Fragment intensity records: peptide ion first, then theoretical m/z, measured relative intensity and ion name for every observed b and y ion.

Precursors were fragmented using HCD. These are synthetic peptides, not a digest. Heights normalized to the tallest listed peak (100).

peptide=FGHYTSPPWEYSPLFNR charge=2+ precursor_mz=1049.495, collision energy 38
342.156: 100 [b3]
1405.690: 66 [y11]
1308.637: 25 [y10]
896.462: 24 [y7]
646.367: 18 [y5]
1492.722: 16 [y12]
175.119: 14 [y1]
1593.770: 13 [y13]
505.219: 12 [b4]
703.349: 11 [y11²⁺]
733.399: 11 [y6]
1025.505: 10 [y8]
1211.584: 8 [y9]
693.299: 7 [b6]
289.162: 3 [y2]
436.230: 3 [y3]
606.267: 2 [b5]

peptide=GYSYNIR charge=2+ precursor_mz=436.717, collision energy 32
652.341: 100 [y5]
565.309: 20 [y4]
402.246: 19 [y3]
175.119: 12 [y1]
221.092: 10 [b2]
288.203: 5 [y2]
308.124: 2 [b3]

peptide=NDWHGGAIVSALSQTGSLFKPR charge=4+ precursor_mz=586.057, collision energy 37
738.295: 100 [b7]
905.520: 83 [y8]
851.379: 79 [b8]
804.473: 67 [y7]
560.809: 62 [y10²⁺]
272.172: 55 [y2]
547.335: 39 [y4]
1120.611: 37 [y10]
617.351: 27 [y11²⁺]
696.386: 26 [y13²⁺]
1033.579: 25 [y9]
400.267: 24 [y3]
747.451: 20 [y6]
660.419: 19 [y5]
175.119: 17 [y1]
667.258: 16 [b6]
553.215: 15 [b4]
453.264: 14 [y8²⁺]
652.870: 12 [y12²⁺]
950.448: 12 [b9]
517.293: 11 [y9²⁺]
610.237: 9 [b5]
402.740: 7 [y7²⁺]
416.156: 3 [b3]
745.920: 3 [y14²⁺]
1233.695: 3 [y11]

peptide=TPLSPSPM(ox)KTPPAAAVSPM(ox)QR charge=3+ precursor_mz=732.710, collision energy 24
733.366: 100 [y6]
570.795: 49 [y11²⁺]
899.453: 25 [y17²⁺]
399.224: 15 [b4]
634.298: 14 [y5]
1056.539: 10 [b10]
942.969: 8 [y18²⁺]
1140.583: 8 [y11]
547.266: 7 [y4]
661.345: 7 [b13²⁺]
781.916: 7 [b16²⁺]
1043.530: 7 [y10]
577.300: 6 [b11²⁺]
804.403: 6 [y7]
875.440: 6 [y8]
312.192: 5 [b3]
528.773: 5 [b10²⁺]
696.863: 5 [b14²⁺]
807.411: 4 [y15²⁺]
199.108: 3 [b2]
946.477: 3 [y9]
955.492: 3 [b9]
999.511: 3 [y19²⁺]
583.309: 2 [b6]
621.319: 2 [y12²⁺]
825.432: 2 [b17²⁺]
850.927: 2 [y16²⁺]
438.224: 1 [y8²⁺]
522.269: 1 [y10²⁺]
625.826: 1 [b12²⁺]
1321.682: 1 [b13]

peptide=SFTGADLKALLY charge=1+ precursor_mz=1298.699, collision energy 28
1004.541: 100 [b10]
1117.625: 87 [b11]
891.457: 82 [b9]
692.325: 27 [b7]
579.241: 20 [b6]
607.381: 19 [y5]
820.420: 14 [b8]
720.465: 13 [y6]
835.492: 4 [y7]
1064.599: 4 [y10]
464.214: 3 [b5]
336.155: 2 [b3]

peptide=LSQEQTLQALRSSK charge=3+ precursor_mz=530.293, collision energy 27
738.394: 100 [y13²⁺]
694.878: 58 [y12²⁺]
630.849: 37 [y11²⁺]
201.123: 14 [b2]
566.328: 13 [y10²⁺]
502.298: 7 [y9²⁺]
789.458: 7 [y7]
451.775: 4 [y8²⁺]
661.399: 4 [y6]
395.233: 3 [y7²⁺]
477.278: 2 [y4]
590.362: 2 [y5]
1003.589: 2 [y9]
147.113: 1 [y1]
331.203: 1 [y6²⁺]
902.542: 1 [y8]

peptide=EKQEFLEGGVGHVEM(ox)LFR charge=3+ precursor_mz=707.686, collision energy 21
932.457: 100 [y16²⁺]
730.372: 33 [y13²⁺]
803.906: 33 [y14²⁺]
868.427: 33 [y15²⁺]

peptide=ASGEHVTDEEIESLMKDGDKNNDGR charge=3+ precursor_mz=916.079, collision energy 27
232.140: 100 [y2]
1083.484: 100 [y19²⁺]
482.199: 67 [b5]
581.268: 67 [b6]
703.348: 67 [y6]
875.397: 67 [y8]
1133.019: 67 [y20²⁺]
990.424: 33 [y9]

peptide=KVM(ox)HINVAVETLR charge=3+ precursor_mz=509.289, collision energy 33
688.399: 100 [y6]
617.362: 96 [y5]
370.200: 92 [b6²⁺]
518.293: 70 [y4]
512.265: 44 [b4]
419.734: 34 [b7²⁺]
787.467: 29 [y7]
901.510: 29 [y8]
389.251: 28 [y3]
739.392: 19 [b6]
455.252: 18 [b8²⁺]
175.119: 16 [y1]
625.349: 11 [b5]
313.178: 7 [b5²⁺]
288.203: 5 [y2]
699.382: 5 [y12²⁺]
838.460: 5 [b7]
909.497: 5 [b8]
256.636: 4 [b4²⁺]
309.184: 4 [y5²⁺]
576.330: 4 [y10²⁺]
649.848: 4 [y11²⁺]
1014.594: 4 [y9]
504.787: 3 [b9²⁺]

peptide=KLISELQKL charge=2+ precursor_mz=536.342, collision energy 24
812.488: 100 [b7]
830.498: 89 [y7]
943.582: 79 [y8]
717.414: 52 [y6]
260.197: 45 [y2]
355.270: 38 [b3]
684.429: 30 [b6]
470.795: 27 [b8²⁺]
242.186: 26 [b2]
571.345: 18 [b5]
501.340: 14 [y4]
940.583: 14 [b8]
132.102: 9 [y1]
388.255: 8 [y3]
630.382: 8 [y5]
442.302: 5 [b4]
406.747: 2 [b7²⁺]

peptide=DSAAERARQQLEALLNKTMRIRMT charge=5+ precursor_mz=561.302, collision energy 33
575.813: 100 [y9²⁺]
632.355: 87 [y10²⁺]
713.855: 71 [b13²⁺]
678.337: 60 [b12²⁺]
770.397: 45 [b14²⁺]
724.415: 34 [y12²⁺]
688.897: 24 [y11²⁺]
557.273: 21 [b10²⁺]
518.791: 17 [y8²⁺]
203.066: 15 [b2]
613.815: 14 [b11²⁺]
788.937: 13 [y13²⁺]
454.744: 11 [y7²⁺]
421.906: 8 [y10³⁺]
826.939: 6 [b15²⁺]
384.211: 4 [y9³⁺]
459.600: 4 [y11³⁺]
483.279: 4 [y12³⁺]
520.291: 3 [y4]
526.294: 3 [y13³⁺]
120.066: 2 [y1]
345.140: 2 [b4]
371.851: 2 [b10³⁺]
452.560: 2 [b12³⁺]
493.244: 2 [b9²⁺]
883.961: 2 [b16²⁺]